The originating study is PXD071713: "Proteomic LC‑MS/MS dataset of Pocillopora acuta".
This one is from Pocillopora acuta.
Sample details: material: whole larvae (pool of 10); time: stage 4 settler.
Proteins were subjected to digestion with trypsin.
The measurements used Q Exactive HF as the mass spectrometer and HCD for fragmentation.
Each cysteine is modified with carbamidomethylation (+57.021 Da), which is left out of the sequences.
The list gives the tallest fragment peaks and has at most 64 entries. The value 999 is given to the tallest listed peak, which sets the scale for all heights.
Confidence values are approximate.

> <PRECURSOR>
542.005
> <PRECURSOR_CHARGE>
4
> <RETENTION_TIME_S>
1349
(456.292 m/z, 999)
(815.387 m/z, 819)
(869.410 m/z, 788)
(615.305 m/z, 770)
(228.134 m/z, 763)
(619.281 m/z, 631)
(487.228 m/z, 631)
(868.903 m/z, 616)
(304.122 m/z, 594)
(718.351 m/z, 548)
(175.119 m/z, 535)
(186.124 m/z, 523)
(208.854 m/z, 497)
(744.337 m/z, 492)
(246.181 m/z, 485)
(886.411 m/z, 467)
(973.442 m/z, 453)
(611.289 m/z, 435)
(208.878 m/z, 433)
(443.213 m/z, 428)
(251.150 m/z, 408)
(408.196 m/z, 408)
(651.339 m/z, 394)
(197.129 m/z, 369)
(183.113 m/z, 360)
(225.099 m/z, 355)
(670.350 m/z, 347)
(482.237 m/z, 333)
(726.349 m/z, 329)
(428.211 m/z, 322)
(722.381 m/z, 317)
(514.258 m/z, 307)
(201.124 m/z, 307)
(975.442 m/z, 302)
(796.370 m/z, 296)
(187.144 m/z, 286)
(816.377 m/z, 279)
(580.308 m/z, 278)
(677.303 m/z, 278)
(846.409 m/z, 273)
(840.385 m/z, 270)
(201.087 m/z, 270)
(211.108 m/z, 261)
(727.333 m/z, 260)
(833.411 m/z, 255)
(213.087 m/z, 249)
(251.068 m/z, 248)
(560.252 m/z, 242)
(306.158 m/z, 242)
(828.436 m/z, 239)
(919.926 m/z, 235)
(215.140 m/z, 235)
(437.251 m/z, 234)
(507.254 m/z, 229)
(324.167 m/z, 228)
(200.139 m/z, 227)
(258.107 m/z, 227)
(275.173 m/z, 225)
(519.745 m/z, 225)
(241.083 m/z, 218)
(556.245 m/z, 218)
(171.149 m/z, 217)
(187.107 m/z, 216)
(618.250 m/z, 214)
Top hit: ELEHQVQEAQSAAETAHMR
Probability: 99%
Mods: none; Backbone bonds with an ion: 9 of 18; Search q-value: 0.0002
Marked peaks:
m/z 815.39: y7+
m/z 869.41: y8-NH3+
m/z 615.31: y5+
m/z 619.28: b5-H2O+
m/z 487.23: y9++
m/z 718.35: b6-H2O+
m/z 175.12: y1+
m/z 744.34: y6+
m/z 886.41: y8+
m/z 973.44: y9+
m/z 443.21: y3+
m/z 408.20: y7++
m/z 726.35: y6-H2O+
m/z 428.21: internal VQEA
m/z 514.26: y4+
m/z 975.44: b8-H2O+
m/z 846.41: b7-H2O+
m/z 727.33: y6-NH3+
m/z 306.16: y2+
m/z 215.14: a2+